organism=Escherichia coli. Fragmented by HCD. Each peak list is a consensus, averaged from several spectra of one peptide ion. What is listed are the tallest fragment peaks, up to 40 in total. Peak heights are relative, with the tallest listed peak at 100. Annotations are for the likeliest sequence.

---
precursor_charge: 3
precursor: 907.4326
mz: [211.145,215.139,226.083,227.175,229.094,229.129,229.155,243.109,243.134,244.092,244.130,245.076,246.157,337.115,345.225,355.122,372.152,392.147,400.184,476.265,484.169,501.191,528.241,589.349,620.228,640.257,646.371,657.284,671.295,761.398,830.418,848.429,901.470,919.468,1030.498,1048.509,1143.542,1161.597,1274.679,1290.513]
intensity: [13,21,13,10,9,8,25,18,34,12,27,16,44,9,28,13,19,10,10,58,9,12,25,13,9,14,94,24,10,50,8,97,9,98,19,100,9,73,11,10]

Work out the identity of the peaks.
y2 +AR: 246.16
y3 +V: 345.23
y4 +M: 476.27
y5 +I: 589.35
y6 +G: 646.37
y7 +D: 761.40
y8 +S: 848.43
y9 +A: 919.47
y10 +E: 1048.51
y11 +L: 1161.60
y12 +I: 1274.68
b3 +[+43.0058]-IEN: 400.18
b4 +Q: 528.24
b5 +E: 657.28
y2-NH3: 229.13
y8-H2O: 830.42
y10-H2O: 1030.50
b5-NH3: 640.26
int EI-CO: 215.14
int EN-H2O: 226.08
int IL: 227.18
int NN: 229.09
int NQ: 243.11
int EI: 243.13
int EN: 244.09
int DE: 245.08
int ENQ: 372.15
int FDE: 392.15
int ENQE: 501.19

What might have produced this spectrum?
{"[+43.0058]-IENQEGLNNFDEILEASDGIMVAR": "99%"}

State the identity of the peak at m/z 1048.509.
For m/z 1048.509, the assignment is y10: the last 10 residues (EASDGIMVAR), charge 1+.

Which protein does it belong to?
Pyruvate kinase I (pykF, P0AD61), residues 221 to 244.

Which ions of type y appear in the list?
y2, y3, y4, y5, y6, y7, y8, y9, y10, y11 and y12.